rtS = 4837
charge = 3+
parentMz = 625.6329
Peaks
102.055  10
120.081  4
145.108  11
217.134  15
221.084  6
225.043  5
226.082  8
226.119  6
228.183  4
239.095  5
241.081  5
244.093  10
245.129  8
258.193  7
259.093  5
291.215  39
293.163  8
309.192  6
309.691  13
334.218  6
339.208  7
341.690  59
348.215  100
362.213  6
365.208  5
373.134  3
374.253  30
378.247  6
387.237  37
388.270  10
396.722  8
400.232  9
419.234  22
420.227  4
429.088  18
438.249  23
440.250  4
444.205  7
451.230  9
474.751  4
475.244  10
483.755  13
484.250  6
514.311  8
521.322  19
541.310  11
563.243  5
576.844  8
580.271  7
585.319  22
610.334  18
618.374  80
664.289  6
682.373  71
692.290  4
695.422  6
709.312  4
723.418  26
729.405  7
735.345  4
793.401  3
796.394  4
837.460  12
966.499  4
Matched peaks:
102.055 immonium E
120.081 immonium F
145.108 whole tag
258.193 b1+
291.215 y1+
293.163 y3++
309.691 y4-CH4SO++
341.690 y4++
373.134 NEE internal
374.253 y2-CH4SO+
387.237 b2+
438.249 y2+
521.322 y3-CH4SO+
541.310 b4+
585.319 y3+
610.334 b5-H3PO4+
618.374 y4-CH4SO+
682.373 y4+
723.418 b6-H3PO4+
793.401 y5-H2O+
837.460 b7-H3PO4+
966.499 b8-H3PO4+
ID: (itraq4)-IEPGS(ph)LNEEPFM(ox)K(itraq4) 99%
Modifications: an iTRAQ 4-plex tag on the N-terminus, phosphorylation on S5, oxidation on M12 and an iTRAQ 4-plex tag on K13 | Chemical formula: C74[13C]6H128N17[15N]2O28PS | Matched intensity: 56% | Bond coverage: 7 of 12 | From protein: Ribosomal protein S6 kinase delta-1 (RPS6KC1, Q96S38) | Protein's organism: Homo sapiens | Observed mass: 1873.877 Da

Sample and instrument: Biological source: Homo sapiens. The sample: strain: HCT116; material: cells; extract: IMAC phosphopeptide enrichment; itraq mix: metastatic clone (116, 117) and non-metastatic parent clone (114, 115). Cleaved with trypsin. Measurements were performed with LTQ Orbitrap Velos as the instrument.